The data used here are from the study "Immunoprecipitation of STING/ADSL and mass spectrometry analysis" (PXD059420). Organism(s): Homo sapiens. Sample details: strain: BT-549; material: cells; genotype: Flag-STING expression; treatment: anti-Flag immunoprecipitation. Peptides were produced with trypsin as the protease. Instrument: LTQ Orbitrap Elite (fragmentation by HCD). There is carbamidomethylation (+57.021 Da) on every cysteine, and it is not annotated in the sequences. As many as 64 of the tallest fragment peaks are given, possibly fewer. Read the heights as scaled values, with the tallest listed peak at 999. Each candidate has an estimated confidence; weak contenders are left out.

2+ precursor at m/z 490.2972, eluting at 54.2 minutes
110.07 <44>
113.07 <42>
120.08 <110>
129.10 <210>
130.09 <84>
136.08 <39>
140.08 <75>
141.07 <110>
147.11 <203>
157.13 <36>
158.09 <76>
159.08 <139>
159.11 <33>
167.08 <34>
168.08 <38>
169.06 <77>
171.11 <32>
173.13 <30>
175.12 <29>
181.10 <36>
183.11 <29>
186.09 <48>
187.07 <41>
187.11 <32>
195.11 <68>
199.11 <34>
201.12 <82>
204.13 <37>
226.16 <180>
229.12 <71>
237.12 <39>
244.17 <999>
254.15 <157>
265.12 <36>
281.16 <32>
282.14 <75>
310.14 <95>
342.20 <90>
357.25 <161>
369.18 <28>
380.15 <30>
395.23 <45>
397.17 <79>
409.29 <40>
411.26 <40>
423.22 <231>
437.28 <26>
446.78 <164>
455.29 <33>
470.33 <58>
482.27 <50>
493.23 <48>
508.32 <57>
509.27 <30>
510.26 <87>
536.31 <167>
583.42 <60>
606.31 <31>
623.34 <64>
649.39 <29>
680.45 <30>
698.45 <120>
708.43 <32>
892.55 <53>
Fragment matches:
  147.11 y1
  244.17 y2
  357.25 y3
  470.33 y4
  583.42 y5
  698.45 y6
  169.06 b2
  282.14 b3
  397.17 b4
  510.26 b5
  623.34 b6
  129.10 y1-H2O
  130.09 y1-NH3
  226.16 y2-H2O
  265.12 b3-NH3
  380.15 b4-NH3
  493.23 b5-NH3
  606.31 b6-NH3
  141.07 a2
  254.15 a3
  369.18 a4
  482.27 a5
  201.12 internal-LD-CO
  229.12 internal-LD
  342.20 internal-LDL
  455.29 internal-LDLL
Candidate peptides:
- N(-17.03)ALDLLLPK - uncertain